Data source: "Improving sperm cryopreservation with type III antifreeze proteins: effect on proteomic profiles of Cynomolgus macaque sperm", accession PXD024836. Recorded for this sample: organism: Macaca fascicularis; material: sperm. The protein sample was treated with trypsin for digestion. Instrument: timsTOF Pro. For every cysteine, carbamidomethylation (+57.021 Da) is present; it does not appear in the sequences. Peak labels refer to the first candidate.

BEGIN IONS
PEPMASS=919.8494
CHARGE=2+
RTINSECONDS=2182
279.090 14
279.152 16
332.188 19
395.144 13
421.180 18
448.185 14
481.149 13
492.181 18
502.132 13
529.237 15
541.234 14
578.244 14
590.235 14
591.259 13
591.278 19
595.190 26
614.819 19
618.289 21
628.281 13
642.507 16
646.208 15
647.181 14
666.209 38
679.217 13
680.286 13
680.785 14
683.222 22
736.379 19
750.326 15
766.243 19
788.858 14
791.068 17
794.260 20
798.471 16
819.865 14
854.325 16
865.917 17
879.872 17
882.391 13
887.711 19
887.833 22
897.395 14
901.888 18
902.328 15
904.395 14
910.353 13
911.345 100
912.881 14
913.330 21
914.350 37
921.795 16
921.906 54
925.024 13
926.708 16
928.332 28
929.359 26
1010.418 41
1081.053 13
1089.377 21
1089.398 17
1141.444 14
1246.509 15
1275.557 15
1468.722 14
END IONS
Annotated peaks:
421.180  y3 +CNK
591.278  y5 +AV
911.345  y7 +CC
481.149  b4
595.190  b5 +N
Proposed sequence: N[Deamidated]SDYNSFVCCAVCNK
Conf.: tentative
Not ruled out: NSDYN[Deamidated]SFVCCAVCNK [doubtful]
The doubt is over which residue is modified.